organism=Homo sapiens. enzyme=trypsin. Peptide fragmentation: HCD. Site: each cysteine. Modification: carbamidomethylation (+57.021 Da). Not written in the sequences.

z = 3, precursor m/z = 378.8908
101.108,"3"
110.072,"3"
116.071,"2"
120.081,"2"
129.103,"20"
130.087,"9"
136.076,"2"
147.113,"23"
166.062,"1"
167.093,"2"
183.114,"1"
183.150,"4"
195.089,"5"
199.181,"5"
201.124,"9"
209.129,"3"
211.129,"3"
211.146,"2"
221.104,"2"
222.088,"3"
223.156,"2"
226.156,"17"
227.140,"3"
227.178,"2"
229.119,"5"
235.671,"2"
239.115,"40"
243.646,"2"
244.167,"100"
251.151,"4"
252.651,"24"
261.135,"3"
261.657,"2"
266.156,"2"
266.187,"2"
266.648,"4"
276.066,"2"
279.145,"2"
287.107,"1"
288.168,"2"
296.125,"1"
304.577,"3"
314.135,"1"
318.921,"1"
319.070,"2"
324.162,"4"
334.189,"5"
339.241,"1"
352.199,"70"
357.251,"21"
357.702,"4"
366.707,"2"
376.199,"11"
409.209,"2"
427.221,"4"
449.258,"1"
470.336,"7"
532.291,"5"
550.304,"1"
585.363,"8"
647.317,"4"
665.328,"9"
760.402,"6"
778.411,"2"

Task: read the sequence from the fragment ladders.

The precursor m/z of 378.8908 at charge 3+ translates to a neutral mass of 1133.651 Da.

The y ladder begins at 19.018 (water plus a proton) and is read from the C-terminus:
y1 147.113: +128.095 = K
y2 244.167: +97.054 = P
y3 357.251: +113.084 = L/I
y4 470.336: +113.085 = L/I
y5 585.363: +115.027 = D
Taking the last y ion from MH+ leaves 549.29 = residues not identified by this step

b series from the N-terminal end, starting value H+ (1.007):
b2 239.115: +238.108 = a gap that could be H + T
b3 352.199: +113.084 = L/I
b5 550.304: +198.105 = a gap that could be P + T
b6 665.328: +115.024 = D
b7 778.411: +113.083 = L/I
MH+ - H2O - last b ion: 338.24 = residues not identified by this step

The steps fix [238.108 Da]L[198.105 Da]DLLPK, where a mass stands for residues that they leave open. L = Leu or Ile.

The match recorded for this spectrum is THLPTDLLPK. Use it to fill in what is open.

- TH: calculated 238.107, observed 238.108
- PT: calculated 198.100, observed 198.105
Whole peptide: calculated 1133.644 Da, measured 1133.651.

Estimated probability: 99%
Marked peaks: [(244.167, "y2"), (352.199, "b3"), (239.115, "b2"), (147.113, "y1"), (357.251, "y3"), (129.103, "y1-H2O"), (226.156, "y2-H2O"), (130.087, "y1-NH3"), (665.328, "b6"), (201.124, "internal DL-CO"), (585.363, "y5"), (470.336, "y4"), (760.402, "b7-H2O"), (199.181, "internal LL-CO"), (229.119, "internal DL"), (532.291, "b5-H2O"), (334.189, "b3-H2O"), (251.151, "internal HL"), (324.162, "b6-H2O 2+"), (266.648, "b5-H2O 2+"), (647.317, "b6-H2O"), (427.221, "internal LPTD"), (183.150, "internal LP-CO"), (110.072, "imm(H)"), (101.108, "imm(K)"), (227.140, "y2-NH3"), (211.146, "internal LP"), (778.411, "b7"), (221.104, "b2-H2O"), (223.156, "internal HL-CO"), (227.178, "internal LL"), (235.671, "y4 2+"), (314.135, "internal PTD"), (296.125, "internal PTD-H2O"), (550.304, "b5"), (339.241, "y3-H2O")]